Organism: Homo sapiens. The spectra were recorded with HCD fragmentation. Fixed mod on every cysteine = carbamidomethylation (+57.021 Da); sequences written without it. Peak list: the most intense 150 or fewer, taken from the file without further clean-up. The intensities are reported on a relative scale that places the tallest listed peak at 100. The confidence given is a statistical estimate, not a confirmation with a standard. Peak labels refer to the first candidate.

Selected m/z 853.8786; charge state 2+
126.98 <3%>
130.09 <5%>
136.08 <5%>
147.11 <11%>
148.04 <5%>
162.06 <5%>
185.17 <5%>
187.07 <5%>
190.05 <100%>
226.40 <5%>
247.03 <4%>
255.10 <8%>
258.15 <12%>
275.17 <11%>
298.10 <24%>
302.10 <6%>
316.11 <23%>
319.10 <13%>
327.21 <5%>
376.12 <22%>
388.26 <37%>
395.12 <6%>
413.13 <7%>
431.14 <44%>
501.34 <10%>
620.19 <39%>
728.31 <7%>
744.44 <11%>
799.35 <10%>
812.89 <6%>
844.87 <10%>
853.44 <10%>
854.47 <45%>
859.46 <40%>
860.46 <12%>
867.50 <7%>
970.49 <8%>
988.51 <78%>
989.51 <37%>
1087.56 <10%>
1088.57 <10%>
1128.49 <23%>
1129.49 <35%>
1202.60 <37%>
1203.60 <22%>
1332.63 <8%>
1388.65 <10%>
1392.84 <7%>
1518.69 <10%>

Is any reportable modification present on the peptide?
Yes, namely acetylation on the N-terminus and oxidation on M1.

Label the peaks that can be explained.
130.09  y1-NH3
147.11  y1
162.06  a1
187.07  internal-EG
190.05  b1
255.10  b2-CH4SO
258.15  y2-NH3
275.17  y2
298.10  internal-EGE-H2O
302.10  internal-GED
316.11  internal-EGE
319.10  b2
376.12  b3
388.26  y3
431.14  internal-EGED
501.34  y4
620.19  b5
744.44  y6
844.87  precursor-H2O^2
859.46  y7
860.46  y7+i
970.49  y8-H2O
988.51  y8
989.51  y8+i
1087.56  y9
1088.57  y9+i
1202.60  y10
1203.60  y10+i
1388.65  y12

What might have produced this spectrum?
(ac)-M(ox)EGEDVEDDQLLQK
Probability: 0.99

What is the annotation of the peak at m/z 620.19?
The ion at m/z 620.19 is b5, corresponding to the first 5 residues (MEGED), charge 1+.